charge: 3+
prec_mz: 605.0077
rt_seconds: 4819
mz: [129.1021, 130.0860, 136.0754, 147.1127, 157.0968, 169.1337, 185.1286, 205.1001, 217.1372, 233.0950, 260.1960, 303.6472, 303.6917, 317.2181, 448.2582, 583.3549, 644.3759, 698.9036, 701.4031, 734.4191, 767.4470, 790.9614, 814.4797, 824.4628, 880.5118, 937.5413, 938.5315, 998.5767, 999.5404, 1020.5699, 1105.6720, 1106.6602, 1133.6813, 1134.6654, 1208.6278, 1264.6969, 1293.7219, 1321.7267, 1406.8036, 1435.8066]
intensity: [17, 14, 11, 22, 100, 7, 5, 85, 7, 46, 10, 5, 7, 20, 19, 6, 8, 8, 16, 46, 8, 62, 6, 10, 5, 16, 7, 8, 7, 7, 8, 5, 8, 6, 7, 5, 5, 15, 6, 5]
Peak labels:
* 129.1021 = y1-H2O+
* 130.0860 = y1-NH3+
* 147.1127 = y1+
* 185.1286 = internal IA
* 205.1001 = a2+
* 233.0950 = b2+
* 260.1960 = y2+
* 317.2181 = y3+
* 448.2582 = y4+
* 644.3759 = y6+
* 698.9036 = y13++
* 701.4031 = y7+
* 734.4191 = y14++
* 790.9614 = y15++
* 814.4797 = y8+
* 998.5767 = y10+
* 999.5404 = b9+
Sequence: TMIAIREPSLGPVMGIK [confident]
Modifications: none | Mass error: +0.6 ppm | Bond coverage: 11 of 16 | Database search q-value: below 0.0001 | Neutral mass: 1812.001 Da

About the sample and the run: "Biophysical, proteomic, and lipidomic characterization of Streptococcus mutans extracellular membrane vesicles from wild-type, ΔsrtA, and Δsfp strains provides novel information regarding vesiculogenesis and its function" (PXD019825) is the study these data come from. Species of origin: Streptococcus mutans serotype C. Sample conditions: material: cytoplasmic membrane; medium: Terleckyj defined medium; genotype: wild type. The protein sample was treated with trypsin for digestion. Instrument of acquisition: Q Exactive HF.